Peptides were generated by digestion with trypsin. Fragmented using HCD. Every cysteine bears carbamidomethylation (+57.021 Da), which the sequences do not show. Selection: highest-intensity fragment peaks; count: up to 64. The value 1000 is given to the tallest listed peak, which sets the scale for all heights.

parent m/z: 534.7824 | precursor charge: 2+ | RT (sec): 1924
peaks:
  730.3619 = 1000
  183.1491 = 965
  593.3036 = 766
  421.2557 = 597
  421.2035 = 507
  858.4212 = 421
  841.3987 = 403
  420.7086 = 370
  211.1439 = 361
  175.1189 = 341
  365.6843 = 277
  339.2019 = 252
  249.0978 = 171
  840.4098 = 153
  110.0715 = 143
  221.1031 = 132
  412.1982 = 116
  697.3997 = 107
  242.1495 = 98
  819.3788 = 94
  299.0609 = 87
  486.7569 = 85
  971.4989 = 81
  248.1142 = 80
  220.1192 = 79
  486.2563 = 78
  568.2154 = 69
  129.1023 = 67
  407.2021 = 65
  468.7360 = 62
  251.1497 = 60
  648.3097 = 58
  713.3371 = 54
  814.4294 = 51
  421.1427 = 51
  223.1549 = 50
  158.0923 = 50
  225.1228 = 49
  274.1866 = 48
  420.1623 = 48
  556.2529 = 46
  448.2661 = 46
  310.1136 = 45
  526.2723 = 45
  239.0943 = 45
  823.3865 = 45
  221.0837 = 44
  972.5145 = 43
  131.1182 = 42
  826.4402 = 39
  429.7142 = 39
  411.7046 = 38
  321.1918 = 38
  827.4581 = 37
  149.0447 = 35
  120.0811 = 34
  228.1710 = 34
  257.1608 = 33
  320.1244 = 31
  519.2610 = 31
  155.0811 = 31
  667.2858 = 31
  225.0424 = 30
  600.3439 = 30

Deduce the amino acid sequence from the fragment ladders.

The neutral mass calculated from the precursor m/z 534.7824 and charge 2+ is 1067.550 Da.

y series from the C-terminal end, starting value H2O + H+ (19.018):
y1 175.1189: +156.1011 = R
y2 274.1866: +99.0677 = V
y3 421.2557: +147.0691 = F
y5 593.3036: +172.0479 = possibly D + G
y6 730.3619: +137.0583 = H
y7 858.4212: +128.0593 = Q
y8 971.4989: +113.0777 = L/I
Between the last y ion and the whole peptide (MH+): 97.06 = P

b series, reading in from the N-terminus, initial value a proton (1.007):
b2 211.1439: +210.1366 = possibly L/I + P
b3 339.2019: +128.0580 = Q
b(n) 648.3097: +309.1078 = a gap (residues unknown)
What remains between the final b ion and the whole peptide (MH+, less water)? 402.24 = a gap (residues unknown)

Combined: PLQH<172.0479>FVR. These steps give only the mass of each gap. L = Leu or Ile.

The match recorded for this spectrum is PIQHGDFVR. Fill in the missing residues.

GD weighs 172.048, for the gap of 172.0479.
The peptide's calculated mass is 1067.551 Da.

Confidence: very strong
Peak annotations:
| m/z | ion |
|---|---|
| 110.0715 | imm H |
| 120.0811 | imm F |
| 158.0923 | y1-NH3 |
| 175.1189 | y1 |
| 183.1491 | a2 |
| 211.1439 | b2 |
| 242.1495 | int IQ |
| 257.1608 | y2-NH3 |
| 274.1866 | y2 |
| 310.1136 | int HGD |
| 320.1244 | int GDF |
| 321.1918 | b3-H2O |
| 339.2019 | b3 |
| 365.6843 | y6++ |
| 420.7086 | y7-H2O++ |
| 421.2035 | y7-NH3++ |
| 421.2557 | y3 |
| 429.7142 | y7++ |
| 486.2563 | y8++ |
| 486.7569 | y8++ isotope |
| 519.2610 | y4-NH3 |
| 526.2723 | prec-NH3++ |
| 593.3036 | y5 |
| 648.3097 | b6 |
| 713.3371 | y6-NH3 |
| 730.3619 | y6 |
| 840.4098 | y7-H2O |
| 841.3987 | y7-NH3 |
| 858.4212 | y7 |
| 971.4989 | y8 |